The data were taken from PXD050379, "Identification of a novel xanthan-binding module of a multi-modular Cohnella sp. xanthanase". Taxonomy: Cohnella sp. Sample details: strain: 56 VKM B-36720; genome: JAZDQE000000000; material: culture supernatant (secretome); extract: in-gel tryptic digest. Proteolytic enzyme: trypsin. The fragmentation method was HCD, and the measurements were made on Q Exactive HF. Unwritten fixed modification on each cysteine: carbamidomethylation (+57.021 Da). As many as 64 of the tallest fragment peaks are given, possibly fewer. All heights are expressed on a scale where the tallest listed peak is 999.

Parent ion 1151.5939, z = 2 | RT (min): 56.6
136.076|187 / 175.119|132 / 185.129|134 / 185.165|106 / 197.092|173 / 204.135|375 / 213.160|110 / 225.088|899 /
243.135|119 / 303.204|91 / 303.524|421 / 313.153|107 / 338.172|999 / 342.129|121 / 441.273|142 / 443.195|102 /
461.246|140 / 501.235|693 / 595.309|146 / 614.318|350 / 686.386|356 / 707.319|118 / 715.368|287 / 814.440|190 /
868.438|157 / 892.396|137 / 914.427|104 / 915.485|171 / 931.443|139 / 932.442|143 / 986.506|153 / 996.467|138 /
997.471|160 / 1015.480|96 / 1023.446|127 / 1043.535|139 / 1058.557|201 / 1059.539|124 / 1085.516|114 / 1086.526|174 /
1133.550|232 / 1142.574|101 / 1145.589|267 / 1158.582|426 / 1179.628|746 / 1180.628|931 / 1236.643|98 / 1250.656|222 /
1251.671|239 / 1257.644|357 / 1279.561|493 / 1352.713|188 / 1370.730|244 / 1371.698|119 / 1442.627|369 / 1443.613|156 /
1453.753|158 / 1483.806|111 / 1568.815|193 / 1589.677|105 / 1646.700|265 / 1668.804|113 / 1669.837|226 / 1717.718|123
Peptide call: no reliable match